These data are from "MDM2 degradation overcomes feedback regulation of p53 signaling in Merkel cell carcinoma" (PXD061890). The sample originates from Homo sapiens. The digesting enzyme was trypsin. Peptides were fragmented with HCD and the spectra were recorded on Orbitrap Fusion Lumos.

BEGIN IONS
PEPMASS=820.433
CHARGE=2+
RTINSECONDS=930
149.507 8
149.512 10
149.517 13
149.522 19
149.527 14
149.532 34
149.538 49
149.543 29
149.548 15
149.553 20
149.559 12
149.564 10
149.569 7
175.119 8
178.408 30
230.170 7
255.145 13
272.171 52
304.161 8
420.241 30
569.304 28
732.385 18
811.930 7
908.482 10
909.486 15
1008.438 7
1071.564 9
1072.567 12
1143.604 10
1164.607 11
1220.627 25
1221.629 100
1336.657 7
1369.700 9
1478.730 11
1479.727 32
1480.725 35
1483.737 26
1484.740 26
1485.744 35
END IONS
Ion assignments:
175.119: y1
255.145: y2-NH3
272.171: y2
420.241: b1
569.304: y5
732.385: b5
908.482: y8
1071.564: b8
1220.627: y12
Suggested sequence: (tmtpro)-DGPSAPLEAPEPR
P(correct): 90%
Mods: a TMTpro tag on the N-terminus | Elemental formula: C65[13C]7H115N17[15N]2O24 | Intensity explained: 23% | Bonds covered: 5 of 12 | Stretches of unproven order: G2-A5, P6-E8, A9-E11